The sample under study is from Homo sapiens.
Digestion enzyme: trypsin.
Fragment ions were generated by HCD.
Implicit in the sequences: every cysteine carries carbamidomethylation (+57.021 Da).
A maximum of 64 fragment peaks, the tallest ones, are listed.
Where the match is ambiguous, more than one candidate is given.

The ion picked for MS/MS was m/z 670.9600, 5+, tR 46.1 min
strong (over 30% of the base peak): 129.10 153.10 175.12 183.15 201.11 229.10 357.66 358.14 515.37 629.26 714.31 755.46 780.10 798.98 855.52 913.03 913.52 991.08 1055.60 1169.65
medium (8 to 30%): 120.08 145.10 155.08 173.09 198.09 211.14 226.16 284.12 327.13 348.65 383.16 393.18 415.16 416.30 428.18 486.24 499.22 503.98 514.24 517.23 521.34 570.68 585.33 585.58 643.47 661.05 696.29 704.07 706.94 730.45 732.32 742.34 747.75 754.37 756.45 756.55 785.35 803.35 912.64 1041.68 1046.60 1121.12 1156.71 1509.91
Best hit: ATESGAQSAPLPMEGVDISPKQDEGVLKVIKR (high, 99%)
Calculated mass: 3349.7552 Da; Precursor mass error: +2.5 ppm
Peak annotations:
| m/z | ion |
|---|---|
| 175.12 | y1 |
| 416.30 | y3 |
| 515.37 | y4 |
| 643.47 | y5 |
| 756.55 | y6 |
| 912.64 | y8 |
| 1041.68 | y9 |
| 521.34 | y9^2 |
| 1156.71 | y10 |
| 706.94 | y12^2 |
| 1509.91 | y13 |
| 755.46 | y13^2 |
| 503.98 | y13^3 |
| 798.98 | y14^2 |
| 855.52 | y15^2 |
| 570.68 | y15^3 |
| 913.03 | y16^2 |
| 991.08 | y18^2 |
| 661.05 | y18^3 |
| 1055.60 | y19^2 |
| 704.07 | y19^3 |
| 1121.12 | y20^2 |
| 747.75 | y20^3 |
| 1169.65 | y21^2 |
| 780.10 | y21^3 |
| 173.09 | b2 |
| 517.23 | b6 |
| 732.32 | b8 |
| 803.35 | b9 |
| 1046.60 | y19-H2O^2 |
| 155.08 | b2-H2O |
| 284.12 | b3-H2O |
| 428.18 | b5-H2O |
| 499.22 | b6-H2O |
| 714.31 | b8-H2O |
| 785.35 | b9-H2O |
| 145.10 | a2 |
| 183.15 | internal PL-CO |
| 201.11 | internal PM-CO |
| 211.14 | internal PL |
| 226.16 | internal PK |
| 229.10 | internal PM |
| 358.14 | internal PME |
| 514.24 | internal PMEGV |
| 629.26 | internal PMEGVD |